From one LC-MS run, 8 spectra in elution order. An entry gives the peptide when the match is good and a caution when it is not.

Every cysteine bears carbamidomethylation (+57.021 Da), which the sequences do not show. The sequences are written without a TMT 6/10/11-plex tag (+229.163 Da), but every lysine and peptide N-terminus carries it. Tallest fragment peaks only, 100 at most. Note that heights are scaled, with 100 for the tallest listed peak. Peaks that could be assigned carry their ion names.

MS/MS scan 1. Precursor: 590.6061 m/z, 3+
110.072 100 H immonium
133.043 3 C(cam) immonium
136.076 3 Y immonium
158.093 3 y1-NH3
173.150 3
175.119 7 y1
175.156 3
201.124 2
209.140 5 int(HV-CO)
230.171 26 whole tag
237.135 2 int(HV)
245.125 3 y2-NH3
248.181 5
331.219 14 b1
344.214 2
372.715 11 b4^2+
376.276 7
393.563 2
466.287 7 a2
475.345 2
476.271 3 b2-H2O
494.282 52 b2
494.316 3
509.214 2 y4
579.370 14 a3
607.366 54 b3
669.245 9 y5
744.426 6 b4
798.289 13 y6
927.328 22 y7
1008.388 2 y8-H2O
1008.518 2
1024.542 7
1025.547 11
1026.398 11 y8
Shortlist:
1. TYIHVEECSCSR | 0.99
Mods: only the fixed ones; Cleavages seen: 9 of 11; Taxon: Danio rerio; Measured neutral mass: 1768.796 Da; Peptide ends: one end was not made by the enzyme; Order not shown by the fragments: S9-S11

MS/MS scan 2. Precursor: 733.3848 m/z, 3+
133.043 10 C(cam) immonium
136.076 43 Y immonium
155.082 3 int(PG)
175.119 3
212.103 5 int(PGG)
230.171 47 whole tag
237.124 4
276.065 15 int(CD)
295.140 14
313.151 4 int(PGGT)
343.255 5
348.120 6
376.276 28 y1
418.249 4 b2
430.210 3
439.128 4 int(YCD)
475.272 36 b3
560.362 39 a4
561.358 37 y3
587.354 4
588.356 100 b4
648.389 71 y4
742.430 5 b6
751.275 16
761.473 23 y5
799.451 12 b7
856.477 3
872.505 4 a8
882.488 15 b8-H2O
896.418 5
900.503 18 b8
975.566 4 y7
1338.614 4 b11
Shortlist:
1. STGLPGGTYCDVISGQK | 0.99
Mods: only the fixed ones; Cleavages seen: 12 of 16; Taxon: Danio rerio; Measured neutral mass: 2197.133 Da; Peptide ends: one end was not made by the enzyme; Order not shown by the fragments: S1-T2, P5-G6, Y9-C10, G15-Q16

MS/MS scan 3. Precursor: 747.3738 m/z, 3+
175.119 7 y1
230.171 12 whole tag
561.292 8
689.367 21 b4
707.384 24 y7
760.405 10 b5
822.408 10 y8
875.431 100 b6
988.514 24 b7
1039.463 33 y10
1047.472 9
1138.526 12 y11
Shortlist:
1. TETQADLIVGCDGAFSAVR selected as M+1 | 0.99
Mods: only the fixed ones; Cleavages seen: 9 of 18; Taxon: Danio rerio; Measured neutral mass: 2239.100 Da (M+1 peak); Order not shown by the fragments: T1-Q4, G10-C11, G13-V18

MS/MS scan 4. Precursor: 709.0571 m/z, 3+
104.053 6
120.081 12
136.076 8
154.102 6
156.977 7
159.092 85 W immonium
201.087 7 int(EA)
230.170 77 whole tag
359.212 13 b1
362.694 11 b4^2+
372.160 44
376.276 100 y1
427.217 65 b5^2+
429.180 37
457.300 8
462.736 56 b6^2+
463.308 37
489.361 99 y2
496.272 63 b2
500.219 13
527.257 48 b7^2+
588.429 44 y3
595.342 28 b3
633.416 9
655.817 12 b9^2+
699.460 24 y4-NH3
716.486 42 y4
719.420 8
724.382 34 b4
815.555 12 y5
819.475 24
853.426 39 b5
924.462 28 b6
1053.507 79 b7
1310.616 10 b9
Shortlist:
1. EHVEEAEWAVQVLK | 0.99
Mods: only the fixed ones; Cleavages seen: 12 of 13; Taxon: Danio rerio; Measured neutral mass: 2124.149 Da; Peptide ends: one end was not made by the enzyme; Order not shown by the fragments: W8-A9

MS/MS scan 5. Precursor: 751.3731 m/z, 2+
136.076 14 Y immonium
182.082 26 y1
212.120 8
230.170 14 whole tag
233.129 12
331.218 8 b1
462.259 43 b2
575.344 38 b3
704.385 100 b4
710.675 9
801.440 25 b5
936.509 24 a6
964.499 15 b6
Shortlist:
1. TMLEPYVQEY | 0.99
Mods: only the fixed ones; Cleavages seen: 7 of 9; Taxon: Danio rerio; Measured neutral mass: 1500.732 Da; Peptide ends: one end was not made by the enzyme; Order not shown by the fragments: V7-E9

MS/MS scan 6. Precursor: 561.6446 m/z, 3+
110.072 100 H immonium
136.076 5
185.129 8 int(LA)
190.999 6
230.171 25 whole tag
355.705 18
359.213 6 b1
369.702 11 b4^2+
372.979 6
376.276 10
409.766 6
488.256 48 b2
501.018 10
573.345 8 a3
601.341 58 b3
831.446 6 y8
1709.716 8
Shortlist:
1. EELHLALALAGCR selected as M+1 | 0.80
Measured neutral mass: 1681.912 Da (M+1 peak)

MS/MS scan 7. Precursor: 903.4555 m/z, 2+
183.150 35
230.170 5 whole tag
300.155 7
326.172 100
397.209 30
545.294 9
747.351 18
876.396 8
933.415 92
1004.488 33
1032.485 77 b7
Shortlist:
1. TDITNEEGEDPK | 0.35
Measured neutral mass: 1804.896 Da

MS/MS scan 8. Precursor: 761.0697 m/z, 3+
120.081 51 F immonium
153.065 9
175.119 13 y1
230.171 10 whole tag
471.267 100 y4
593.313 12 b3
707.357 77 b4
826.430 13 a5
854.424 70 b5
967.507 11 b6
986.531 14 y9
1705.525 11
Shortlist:
1. YAENFIQSIISTVDPAQR | 0.90
Mods: only the fixed ones; Cleavages seen: 7 of 17; Taxon: Danio rerio; Measured neutral mass: 2280.187 Da; Peptide ends: one end was not made by the enzyme; Order not shown by the fragments: Y1-E3, Q7-I9, I10-D14, P15-Q17

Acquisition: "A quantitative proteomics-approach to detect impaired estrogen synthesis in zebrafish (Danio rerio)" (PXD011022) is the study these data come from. Source species: Danio rerio. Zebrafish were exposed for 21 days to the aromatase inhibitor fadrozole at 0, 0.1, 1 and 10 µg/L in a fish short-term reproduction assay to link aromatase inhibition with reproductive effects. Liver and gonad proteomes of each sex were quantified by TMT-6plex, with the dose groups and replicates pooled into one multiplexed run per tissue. Sample details: material: liver; time: 21 days exposure. Proteolysis: trypsin. Spectra were acquired on Q Exactive.